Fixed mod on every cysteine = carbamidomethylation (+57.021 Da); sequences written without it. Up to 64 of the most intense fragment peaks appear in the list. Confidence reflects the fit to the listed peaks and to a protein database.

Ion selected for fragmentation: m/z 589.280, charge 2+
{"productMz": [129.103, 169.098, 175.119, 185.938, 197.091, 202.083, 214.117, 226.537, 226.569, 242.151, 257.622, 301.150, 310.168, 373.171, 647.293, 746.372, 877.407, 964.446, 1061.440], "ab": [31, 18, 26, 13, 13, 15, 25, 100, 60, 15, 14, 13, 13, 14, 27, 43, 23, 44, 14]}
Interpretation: VNSMVEQNEK (prob. 90%)
Modifications: none
Monoisotopic mass: 1176.5445 Da
Explained intensity: 50%
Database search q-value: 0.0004
Measured neutral mass: 1176.545 Da
Fragment matches:
y8 964.45
y6 746.37
y1-H2O 129.10
y5 647.29
b2 214.12
y7 877.41
int. NS 202.08
y3-NH3 373.17
y9-NH3 1061.44
b3 301.15
b2-NH3 197.09

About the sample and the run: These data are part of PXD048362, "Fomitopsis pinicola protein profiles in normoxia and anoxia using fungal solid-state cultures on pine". Material from Fomitopsis pinicola was analysed. Cleavage enzyme: trypsin. MS/MS acquired on Orbitrap Exploris 480.